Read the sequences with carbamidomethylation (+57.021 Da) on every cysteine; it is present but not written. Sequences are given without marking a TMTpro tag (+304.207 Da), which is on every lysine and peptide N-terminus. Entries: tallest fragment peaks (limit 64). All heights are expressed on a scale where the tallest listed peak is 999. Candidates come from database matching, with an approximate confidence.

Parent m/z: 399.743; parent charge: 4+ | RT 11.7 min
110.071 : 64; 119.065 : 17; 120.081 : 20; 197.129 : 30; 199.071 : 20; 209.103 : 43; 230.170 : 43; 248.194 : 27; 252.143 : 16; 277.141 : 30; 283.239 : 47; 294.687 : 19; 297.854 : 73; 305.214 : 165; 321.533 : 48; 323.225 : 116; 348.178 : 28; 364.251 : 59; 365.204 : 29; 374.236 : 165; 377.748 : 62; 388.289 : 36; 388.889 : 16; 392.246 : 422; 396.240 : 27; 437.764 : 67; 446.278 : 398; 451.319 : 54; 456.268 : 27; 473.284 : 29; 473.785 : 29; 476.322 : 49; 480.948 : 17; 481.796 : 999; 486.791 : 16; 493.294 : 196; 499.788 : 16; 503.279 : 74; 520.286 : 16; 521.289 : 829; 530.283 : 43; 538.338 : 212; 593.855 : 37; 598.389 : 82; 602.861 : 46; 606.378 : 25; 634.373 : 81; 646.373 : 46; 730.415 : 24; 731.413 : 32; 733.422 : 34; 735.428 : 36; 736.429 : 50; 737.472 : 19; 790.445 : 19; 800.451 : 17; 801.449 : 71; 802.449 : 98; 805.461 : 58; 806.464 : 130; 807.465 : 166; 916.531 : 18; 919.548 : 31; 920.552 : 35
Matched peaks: 110.071 -> imm(H), 120.081 -> imm(F), 209.103 -> int(AH), 297.854 -> y4^3, 305.214 -> intact tag, 321.533 -> y5^3, 364.251 -> a1, 365.204 -> int(AHR), 377.748 -> y3^2, 392.246 -> b1, 437.764 -> y4-17^2, 446.278 -> y4^2, 451.319 -> y1, 473.284 -> y5-17^2, 473.785 -> y5-17^2 M+1, 481.796 -> y5^2, 493.294 -> a2, 499.788 -> b6^2, 503.279 -> b2-18, 521.289 -> b2, 538.338 -> y6^2, 593.855 -> y7-18^2, 598.389 -> y2, 602.861 -> y7^2, 606.378 -> a3, 634.373 -> b3
ID: SEIAHRFK 0.99
Modified residues: only the fixed ones
Molecular formula: C60[13C]14H120N16[15N]4O18
Bonds covered: 7 of 7
Source protein: Albumin (ALB, P02769)
Organism: Bos taurus
Residues the ladder does not order: none

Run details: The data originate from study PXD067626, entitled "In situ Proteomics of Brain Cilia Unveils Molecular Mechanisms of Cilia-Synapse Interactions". Sample origin: Mus musculus. Streptavidin bead enrichment of biotinylated proteins, on-bead trypsin digestion, TMTpro labelling, pooling, high-pH reversed-phase fractionation (6 or 12 fractions); nanoLC on Accucore C18 with FAIMS on Orbitrap Exploris 480 or Ascend, HCD MS2. Conditions of this sample: extract: streptavidin-enriched biotinylated proteins; fraction: fraction 6. Enzyme used for proteolysis: trypsin. Method used for fragmentation: HCD.